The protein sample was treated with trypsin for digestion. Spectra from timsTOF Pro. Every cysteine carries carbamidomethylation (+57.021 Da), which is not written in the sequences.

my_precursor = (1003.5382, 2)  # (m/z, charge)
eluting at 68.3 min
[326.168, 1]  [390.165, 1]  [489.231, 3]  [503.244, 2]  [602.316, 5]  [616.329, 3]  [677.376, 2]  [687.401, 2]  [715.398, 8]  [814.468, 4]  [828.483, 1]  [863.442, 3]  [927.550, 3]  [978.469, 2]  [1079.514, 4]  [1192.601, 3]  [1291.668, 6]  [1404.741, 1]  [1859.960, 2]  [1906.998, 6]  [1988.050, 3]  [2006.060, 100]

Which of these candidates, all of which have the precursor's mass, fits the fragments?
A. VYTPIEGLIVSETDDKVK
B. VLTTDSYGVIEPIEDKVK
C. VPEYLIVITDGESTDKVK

The answer is C.

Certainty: high
Annotation: [(326.168, "b3"), (390.165, "internal PEY"), (489.231, "b4"), (503.244, "internal PEYL"), (602.316, "b5"), (616.329, "internal PEYLI"), (677.376, "y6"), (687.401, "a6"), (715.398, "b6"), (814.468, "b7"), (863.442, "y8"), (927.550, "b8"), (978.469, "y9"), (1079.514, "y10"), (1192.601, "y11"), (1291.668, "y12"), (1404.741, "y13"), (1859.960, "b17"), (1906.998, "y17"), (2006.060, "p")]